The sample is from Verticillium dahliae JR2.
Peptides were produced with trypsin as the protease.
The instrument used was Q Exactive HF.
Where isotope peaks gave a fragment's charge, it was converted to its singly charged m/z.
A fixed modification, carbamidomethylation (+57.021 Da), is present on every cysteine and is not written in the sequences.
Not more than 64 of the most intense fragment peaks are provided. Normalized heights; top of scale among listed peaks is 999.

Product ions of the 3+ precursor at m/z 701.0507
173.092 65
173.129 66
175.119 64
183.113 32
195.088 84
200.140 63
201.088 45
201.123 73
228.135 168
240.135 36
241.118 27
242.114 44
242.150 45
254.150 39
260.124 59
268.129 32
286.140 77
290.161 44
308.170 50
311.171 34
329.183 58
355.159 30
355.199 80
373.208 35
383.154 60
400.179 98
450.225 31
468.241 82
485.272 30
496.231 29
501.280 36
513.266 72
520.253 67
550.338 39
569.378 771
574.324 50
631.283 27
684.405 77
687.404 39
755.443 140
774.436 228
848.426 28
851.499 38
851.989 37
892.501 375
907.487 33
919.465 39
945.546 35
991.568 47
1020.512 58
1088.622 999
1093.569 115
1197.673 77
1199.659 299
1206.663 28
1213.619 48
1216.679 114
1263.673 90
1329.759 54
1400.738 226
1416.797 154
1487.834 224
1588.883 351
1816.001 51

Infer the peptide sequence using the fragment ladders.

Given a precursor m/z of 701.0507 and a charge of 3+, the neutral mass equals 2100.130 Da.

Starting from water plus a proton (19.018), the y series reads from the C-terminus:
y1 175.119: +156.101 = R
y? 569.378: +394.259 = residues not identified by this step
y? 684.405: +115.027 = D
y? 755.443: +71.038 = A
y? 892.501: +137.058 = H
y? 991.568: +99.067 = V
y? 1088.622: +97.054 = P
y? 1216.679: +128.057 = Q
y? 1329.759: +113.080 = L/I
y? 1416.797: +87.038 = S
y? 1487.834: +71.037 = A
y? 1588.883: +101.049 = T
y? 1816.001: +227.118 = maybe L/I + N, or Q + V; order not shown
Final y -> MH+: 285.14 = maybe E + R, or V + W; order not shown

Reading the b ions from the N-terminus, with a proton (1.007) as the start:
b? 286.140: +285.133 = maybe E + R, or V + W; order not shown
b? 400.179: +114.039 = N
b? 513.266: +113.087 = L/I

Together the steps give <285.133>NLTASLQPVHAD<394.259>R, with each open stretch written as its mass. I and L are not distinguished.

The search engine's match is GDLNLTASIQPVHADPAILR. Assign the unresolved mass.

GDL accounts for the 285.133 gap (calc. 285.132).
PAIL accounts for the 394.259 gap (calc. 394.258).
The peptide's calculated mass is 2100.133 Da.

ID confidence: very high, 99%
Identified fragments:
ion	m/z
internal TA	173.092
internal SI-CO	173.129
y1	175.119
internal SI-H2O	183.113
internal LN-CO	200.140
internal SI	201.123
internal LN	228.135
internal TAS-H2O	242.114
internal IQ	242.150
internal TAS	260.124
b3-H2O	268.129
b3	286.140
internal VHA	308.170
internal NLT-H2O	311.171
internal NLT	329.183
internal ADPA	355.159
internal LTAS	373.208
b4-NH3	383.154
b4	400.179
a5	485.272
b5	513.266
internal PVHAD	520.253
y5	569.378
y6	684.405
y7	755.443
y8	892.501
y9	991.568
y10	1088.622
y11-NH3	1199.659
y11	1216.679
y12	1329.759
y13	1416.797
y14	1487.834
y15	1588.883
y17	1816.001